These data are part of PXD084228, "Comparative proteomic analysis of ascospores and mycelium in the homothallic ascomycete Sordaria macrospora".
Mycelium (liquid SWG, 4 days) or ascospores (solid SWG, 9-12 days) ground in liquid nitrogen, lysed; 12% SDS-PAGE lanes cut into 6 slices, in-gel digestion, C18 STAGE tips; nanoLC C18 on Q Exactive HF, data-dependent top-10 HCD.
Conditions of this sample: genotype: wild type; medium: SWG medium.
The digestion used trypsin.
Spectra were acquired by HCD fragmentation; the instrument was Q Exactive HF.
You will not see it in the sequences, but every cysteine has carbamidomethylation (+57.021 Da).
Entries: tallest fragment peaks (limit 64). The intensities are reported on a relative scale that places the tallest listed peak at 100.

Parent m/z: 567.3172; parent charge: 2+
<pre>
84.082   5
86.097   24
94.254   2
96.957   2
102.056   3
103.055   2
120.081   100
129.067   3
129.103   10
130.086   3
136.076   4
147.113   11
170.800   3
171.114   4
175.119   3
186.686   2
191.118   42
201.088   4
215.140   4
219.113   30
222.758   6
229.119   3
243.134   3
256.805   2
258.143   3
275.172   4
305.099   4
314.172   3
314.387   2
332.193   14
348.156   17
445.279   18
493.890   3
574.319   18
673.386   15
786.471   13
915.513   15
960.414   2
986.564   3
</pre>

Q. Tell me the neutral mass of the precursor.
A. Multiplying (m/z − 1.00728) by 2 gives a neutral mass of 1132.620 Da.

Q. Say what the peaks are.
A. {"K-NH3 immonium": 84.082, "L/I immonium": 86.097, "E immonium": 102.056, "F immonium": 120.081, "y(1)-H2O+": 129.103, "y(1)-NH3+": 130.086, "y(1)+": 147.113, "internal LG": 171.114, "a(2)+": 191.118, "internal AE": 201.088, "internal EL-CO": 215.140, "b(2)+": 219.113, "internal VE": 229.119, "internal EL": 243.134, "y(2)-NH3+": 258.143, "y(2)+": 275.172, "internal AEL": 314.172, "y(3)+": 332.193, "b(3)+": 348.156, "y(4)+": 445.279, "y(5)+": 574.319, "y(6)+": 673.386, "y(7)+": 786.471, "y(8)+": 915.513, "y(9)+": 986.564}

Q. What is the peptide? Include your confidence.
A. FAELVELGQK - near certain, 99%

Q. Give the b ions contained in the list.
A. b2 and b3.

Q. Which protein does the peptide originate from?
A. ABM domain-containing protein (SMACR_08212, A0A8S8ZF44), residues 74 to 83.